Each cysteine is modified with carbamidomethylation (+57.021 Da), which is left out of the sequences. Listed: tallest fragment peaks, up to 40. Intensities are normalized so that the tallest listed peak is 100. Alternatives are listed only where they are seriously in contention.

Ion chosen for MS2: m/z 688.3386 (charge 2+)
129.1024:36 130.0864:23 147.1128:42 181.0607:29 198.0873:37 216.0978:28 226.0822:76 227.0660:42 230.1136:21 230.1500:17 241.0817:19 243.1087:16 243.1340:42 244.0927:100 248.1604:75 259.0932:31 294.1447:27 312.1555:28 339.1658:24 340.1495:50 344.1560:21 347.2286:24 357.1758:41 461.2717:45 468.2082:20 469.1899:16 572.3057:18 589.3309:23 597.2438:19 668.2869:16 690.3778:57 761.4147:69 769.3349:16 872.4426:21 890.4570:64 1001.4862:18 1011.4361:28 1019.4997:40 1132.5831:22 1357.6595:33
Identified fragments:
m/z 129.1024: y1-H2O
m/z 130.0864: y1-NH3
m/z 147.1128: y1
m/z 216.0978: a2
m/z 226.0822: b2-H2O
m/z 227.0660: b2-NH3
m/z 230.1136: internal TQ
m/z 230.1500: y2-H2O
m/z 241.0817: internal EE-H2O
m/z 243.1087: internal QN
m/z 243.1340: internal LE
m/z 244.0927: b2
m/z 248.1604: y2
m/z 259.0932: internal EE
m/z 339.1658: b3-H2O
m/z 340.1495: b3-NH3
m/z 344.1560: internal TQN
m/z 347.2286: y3
m/z 357.1758: b3
m/z 461.2717: y4
m/z 468.2082: b4-H2O
m/z 469.1899: b4-NH3
m/z 572.3057: y5-NH3
m/z 589.3309: y5
m/z 668.2869: b6-H2O
m/z 690.3778: y6
m/z 761.4147: y7
m/z 769.3349: b7-H2O
m/z 872.4426: y8-H2O
m/z 890.4570: y8
m/z 1001.4862: y9-H2O
m/z 1011.4361: b9-H2O
m/z 1019.4997: y9
m/z 1132.5831: y10
Best match: QDLEEATQNVTK, 0.99
Formula: C56H94N16O24; Theoretical neutral mass: 1374.6627 Da; Share of listed intensity explained: 87%; Cleavages seen: 10 of 11; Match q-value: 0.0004; From protein: Probable prefoldin subunit 6 (LOC118269673, A0A2H1VTU6); Protein positions: 67-78; Species: Spodoptera frugiperda; Neutral mass: 1374.663 Da; Order taken from the database: Q1-D2

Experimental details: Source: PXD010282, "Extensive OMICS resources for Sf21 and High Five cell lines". Species in the dataset: Spodoptera frugiperda and Trichoplusia ni. Recorded for this sample: strain: Sf21; material: cells; extract: tryptic peptides, high pH reversed-phase prefractionated; method: MaxQuant Andromeda peak list, HCD FTMS. Protein cleavage by trypsin. Where isotope peaks gave a fragment's charge, it was converted to its singly charged m/z.